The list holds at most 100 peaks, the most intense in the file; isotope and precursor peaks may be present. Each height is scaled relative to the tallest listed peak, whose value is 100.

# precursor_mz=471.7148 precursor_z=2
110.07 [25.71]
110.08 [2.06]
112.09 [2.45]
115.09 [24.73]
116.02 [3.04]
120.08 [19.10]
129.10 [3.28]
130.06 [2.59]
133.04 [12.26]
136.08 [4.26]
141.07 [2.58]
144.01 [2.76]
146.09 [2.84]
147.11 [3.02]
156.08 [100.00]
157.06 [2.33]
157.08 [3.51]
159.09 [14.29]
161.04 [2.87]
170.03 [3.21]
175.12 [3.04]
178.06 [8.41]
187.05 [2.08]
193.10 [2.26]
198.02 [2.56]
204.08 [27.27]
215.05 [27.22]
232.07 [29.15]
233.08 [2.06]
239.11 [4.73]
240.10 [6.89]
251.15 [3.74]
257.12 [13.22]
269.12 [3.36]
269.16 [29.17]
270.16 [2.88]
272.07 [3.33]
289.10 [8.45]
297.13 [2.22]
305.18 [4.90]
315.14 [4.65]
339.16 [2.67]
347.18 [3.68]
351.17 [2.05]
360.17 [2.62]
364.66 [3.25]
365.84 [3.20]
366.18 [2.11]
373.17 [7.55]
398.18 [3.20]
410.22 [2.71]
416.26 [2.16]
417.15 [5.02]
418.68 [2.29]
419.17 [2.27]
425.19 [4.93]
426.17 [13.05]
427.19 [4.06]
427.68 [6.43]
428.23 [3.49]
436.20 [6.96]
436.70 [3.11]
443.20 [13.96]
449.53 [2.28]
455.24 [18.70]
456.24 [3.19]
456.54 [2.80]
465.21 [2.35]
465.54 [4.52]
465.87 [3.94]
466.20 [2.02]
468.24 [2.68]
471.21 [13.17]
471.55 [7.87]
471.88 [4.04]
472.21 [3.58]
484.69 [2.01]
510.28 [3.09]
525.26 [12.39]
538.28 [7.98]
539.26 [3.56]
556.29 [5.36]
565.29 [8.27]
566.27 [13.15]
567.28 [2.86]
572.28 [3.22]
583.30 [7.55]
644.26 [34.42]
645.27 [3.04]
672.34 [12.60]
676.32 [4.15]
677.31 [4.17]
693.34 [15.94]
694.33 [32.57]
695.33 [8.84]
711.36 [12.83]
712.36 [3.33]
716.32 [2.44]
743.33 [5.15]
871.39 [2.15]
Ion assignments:
y1 +H	156.08
y2 +L	269.16
y3 +W	455.24
y4 +Q	583.30
y5 +Q	711.36
y6 +C[Carbamidomethyl]	871.39
y6²⁺	436.20
b2 +AC[Carbamidomethyl]	232.07
y2-H2O	251.15
y4-H2O	565.29
y4-NH3	566.27
y5-NH3	694.33
y6-NH3²⁺	427.68
a2	204.08
QQ internal	257.12
C[Carbamidomethyl]Q internal	289.10
QW internal	315.14
C[Carbamidomethyl]QQ internal	417.15
QWL internal	428.23
QQW internal	443.20
QQWL internal	556.29
imm H	110.07
imm C(cam)	133.04
imm W	159.09
y1 iso1	157.08
b2 iso1	233.08
y2 iso1	270.16
y6²⁺ iso1	436.70
y3 iso1	456.24
y4-NH3 iso1	567.28
y5-NH3 iso1	695.33
y5 iso1	712.36
Interpretation: AC[Carbamidomethyl]QQWLH (0.50) / AC[Carbamidomethyl]QQWIH (0.50)
Leucine and isoleucine cannot be told apart here.
Neutral mass: 941.415 Da

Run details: Experimental condition: organism: Brassica napus; material: rapeseed protein isolate; extract: alkaline extraction, acid precipitation, soluble at pH 7.2, ultrafiltration 3 kDa. The protein sample was treated with trypsin for digestion. Recorded with HCD fragmentation (instrument: Orbitrap Exploris 480).